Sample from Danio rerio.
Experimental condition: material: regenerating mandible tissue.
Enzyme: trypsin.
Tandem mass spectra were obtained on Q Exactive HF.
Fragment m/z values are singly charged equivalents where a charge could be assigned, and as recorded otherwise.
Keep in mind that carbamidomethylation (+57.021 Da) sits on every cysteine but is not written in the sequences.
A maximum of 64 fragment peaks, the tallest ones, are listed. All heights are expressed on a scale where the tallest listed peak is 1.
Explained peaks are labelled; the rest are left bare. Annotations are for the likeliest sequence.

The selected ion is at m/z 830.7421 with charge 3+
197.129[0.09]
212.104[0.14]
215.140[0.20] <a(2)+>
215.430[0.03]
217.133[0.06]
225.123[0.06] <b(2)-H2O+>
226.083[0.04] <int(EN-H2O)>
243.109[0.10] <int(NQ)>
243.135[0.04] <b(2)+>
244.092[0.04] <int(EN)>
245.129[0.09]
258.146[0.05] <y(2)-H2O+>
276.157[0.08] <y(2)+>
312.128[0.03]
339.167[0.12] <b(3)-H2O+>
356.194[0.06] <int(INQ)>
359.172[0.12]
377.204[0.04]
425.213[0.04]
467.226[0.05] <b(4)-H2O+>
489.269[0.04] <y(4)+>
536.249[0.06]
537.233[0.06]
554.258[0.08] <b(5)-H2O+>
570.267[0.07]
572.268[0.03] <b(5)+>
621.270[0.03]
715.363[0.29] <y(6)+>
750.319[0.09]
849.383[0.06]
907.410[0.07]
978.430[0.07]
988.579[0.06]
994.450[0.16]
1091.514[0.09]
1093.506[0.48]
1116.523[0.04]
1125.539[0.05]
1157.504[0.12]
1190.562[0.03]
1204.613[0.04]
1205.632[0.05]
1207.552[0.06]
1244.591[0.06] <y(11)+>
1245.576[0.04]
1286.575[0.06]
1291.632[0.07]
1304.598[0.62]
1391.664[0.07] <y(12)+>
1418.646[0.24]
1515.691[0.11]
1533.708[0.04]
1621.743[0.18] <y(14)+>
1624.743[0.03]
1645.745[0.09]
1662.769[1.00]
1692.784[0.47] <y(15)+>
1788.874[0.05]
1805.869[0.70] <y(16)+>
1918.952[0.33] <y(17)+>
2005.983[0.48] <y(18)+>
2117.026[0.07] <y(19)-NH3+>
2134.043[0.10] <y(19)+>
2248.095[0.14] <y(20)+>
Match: EINQSIIATEFGSNRDPENVEK, confident
Mods: none
Error: +0.4 ppm
Bond coverage: 12 of 21
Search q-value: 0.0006
From protein: Inositol-1-monophosphatase (impa1, Q6DGB2)
Protein's organism: Danio rerio
Precursor neutral mass: 2489.204 Da